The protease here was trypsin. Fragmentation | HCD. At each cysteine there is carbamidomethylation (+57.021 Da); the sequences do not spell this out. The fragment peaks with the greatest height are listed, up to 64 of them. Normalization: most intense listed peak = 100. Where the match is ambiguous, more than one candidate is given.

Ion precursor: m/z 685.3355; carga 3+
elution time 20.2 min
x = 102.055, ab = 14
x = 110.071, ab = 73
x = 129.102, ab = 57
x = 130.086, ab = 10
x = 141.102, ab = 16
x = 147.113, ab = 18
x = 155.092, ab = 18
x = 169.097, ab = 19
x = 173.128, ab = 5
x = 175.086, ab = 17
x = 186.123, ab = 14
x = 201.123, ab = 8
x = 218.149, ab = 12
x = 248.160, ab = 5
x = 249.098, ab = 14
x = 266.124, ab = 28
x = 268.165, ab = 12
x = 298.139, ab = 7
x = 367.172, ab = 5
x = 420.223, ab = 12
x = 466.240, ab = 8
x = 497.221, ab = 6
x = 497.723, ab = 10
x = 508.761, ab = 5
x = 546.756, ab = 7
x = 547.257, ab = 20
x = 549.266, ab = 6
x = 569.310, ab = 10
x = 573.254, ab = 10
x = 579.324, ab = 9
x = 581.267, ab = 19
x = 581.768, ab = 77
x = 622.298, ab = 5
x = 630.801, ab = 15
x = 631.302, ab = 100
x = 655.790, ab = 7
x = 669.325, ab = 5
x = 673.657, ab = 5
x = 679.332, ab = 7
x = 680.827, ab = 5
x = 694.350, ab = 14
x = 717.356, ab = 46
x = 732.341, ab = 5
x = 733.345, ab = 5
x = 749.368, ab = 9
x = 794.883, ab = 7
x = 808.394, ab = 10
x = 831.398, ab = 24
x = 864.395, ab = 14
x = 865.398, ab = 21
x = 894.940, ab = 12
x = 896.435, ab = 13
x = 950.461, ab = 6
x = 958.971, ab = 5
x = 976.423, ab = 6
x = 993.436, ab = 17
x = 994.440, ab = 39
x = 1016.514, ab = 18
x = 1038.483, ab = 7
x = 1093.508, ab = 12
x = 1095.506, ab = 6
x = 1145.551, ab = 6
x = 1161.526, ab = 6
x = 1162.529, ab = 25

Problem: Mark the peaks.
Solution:
m/z 147.113: y1
m/z 218.149: y2
m/z 420.223: y3
m/z 549.266: y4
m/z 717.356: y6
m/z 831.398: y7
m/z 1016.514: y9
m/z 508.761: y9^2+
m/z 1145.551: y10
m/z 680.827: y12^2+
m/z 794.883: y14^2+
m/z 894.940: y16^2+
m/z 958.971: y17^2+
m/z 266.124: b2
m/z 367.172: b3
m/z 466.240: b4
m/z 579.324: b5
m/z 694.350: b6
m/z 808.394: b7
m/z 1038.483: b9
m/z 1095.506: b10
m/z 669.325: b12^2+
m/z 129.102: y1-H2O
m/z 130.086: y1-NH3
m/z 201.123: y2-NH3
m/z 950.461: y17-NH3^2+
m/z 249.098: b2-NH3
m/z 175.086: b3-H2O^2+
m/z 679.332: prec-H2O^3+
m/z 298.139: PAE internal
m/z 102.055: imm(E)
m/z 110.071: imm(H)

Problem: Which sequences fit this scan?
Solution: HQTVLDNTEGKNPAEW[Oxidation]AK - 90%

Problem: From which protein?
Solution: Serotransferrin (Tf, Q921I1), residues 555 to 572; it is shared, with other genes numbering 1.

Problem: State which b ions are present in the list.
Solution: b2, b3, b4, b5, b6, b7, b9, b10 and b12.